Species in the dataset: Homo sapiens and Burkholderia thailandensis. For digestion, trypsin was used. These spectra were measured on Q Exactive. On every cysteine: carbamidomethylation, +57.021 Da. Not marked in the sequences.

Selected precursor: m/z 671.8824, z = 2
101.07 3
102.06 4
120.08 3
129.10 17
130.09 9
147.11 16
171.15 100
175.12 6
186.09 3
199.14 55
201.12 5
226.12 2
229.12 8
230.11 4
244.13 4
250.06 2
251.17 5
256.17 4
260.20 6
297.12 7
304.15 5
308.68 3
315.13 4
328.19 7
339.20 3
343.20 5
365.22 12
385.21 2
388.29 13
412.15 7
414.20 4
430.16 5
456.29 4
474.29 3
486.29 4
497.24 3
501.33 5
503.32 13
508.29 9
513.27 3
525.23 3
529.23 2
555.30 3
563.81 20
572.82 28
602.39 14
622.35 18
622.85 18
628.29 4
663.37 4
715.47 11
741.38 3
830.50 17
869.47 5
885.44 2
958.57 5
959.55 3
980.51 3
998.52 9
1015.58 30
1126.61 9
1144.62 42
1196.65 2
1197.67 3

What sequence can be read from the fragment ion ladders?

Charge 2+ and m/z 671.8824 put the neutral mass of the precursor at 1341.750 Da.

From a start of water plus a proton (19.018), the y ions read from the C-terminal end:
y1 147.11: +128.09 = K
y2 260.20: +113.09 = L/I
y3 388.29: +128.09 = K
y4 503.32: +115.03 = D
y5 602.39: +99.07 = V
y6 715.47: +113.08 = L/I
y7 830.50: +115.03 = D
y8 958.57: +128.07 = Q
y9 1015.58: +57.01 = G
y10 1144.62: +129.04 = E
Remaining mass between the last y ion and MH+: 198.14 = a mass that would fit V + V

b ions read from the N-terminal end; the starting point is a proton (1.007):
b2 199.14: +198.13 = a mass that would fit V + V
b3 328.19: +129.05 = E
b4 385.21: +57.02 = G
b5 513.27: +128.06 = Q
b6 628.29: +115.02 = D
b7 741.38: +113.09 = L/I
b ion 1196.65: +455.27 = an unassigned stretch
Last b ion to MH+ minus water: 128.10 = K

So far the sequence reads [gap 198.13]EGQDLVDKLK, with masses in place of the unread parts. Any L could be I.

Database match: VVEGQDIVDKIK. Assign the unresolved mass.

- VV: calculated 198.137, observed 198.13
Calculated mass 1341.750 Da; observed 1341.750 Da.

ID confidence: 99%
Assigned peaks: 171.15 -> a2, 199.14 -> b2, 1144.62 -> y10, 1015.58 -> y9, 572.82 -> y10(2+), 563.81 -> y10-H2O(2+), 622.85 -> y11(2+) 13C, 622.35 -> y11(2+), 129.10 -> y1-H2O, 830.50 -> y7, 147.11 -> y1, 602.39 -> y5, 503.32 -> y4, 388.29 -> y3, 715.47 -> y6, 130.09 -> y1-NH3, 508.29 -> y9(2+), 1126.61 -> y10-H2O, 229.12 -> internal VE, 297.12 -> internal EGQ-H2O, 328.19 -> b3, 260.20 -> y2, 201.12 -> internal VE-CO, 343.20 -> internal VDK, 958.57 -> y8, 430.16 -> internal EGQD, 102.06 -> Imm-E, 315.13 -> internal EGQ, 628.29 -> b6, 663.37 -> precursor-NH3(2+), 456.29 -> internal IVDK, 244.13 -> internal DK, 486.29 -> y4-NH3, 414.20 -> internal VEGQ, 186.09 -> internal GQ, 513.27 -> b5, 101.07 -> Imm-Q, 741.38 -> b7, 1196.65 -> b11, 385.21 -> b4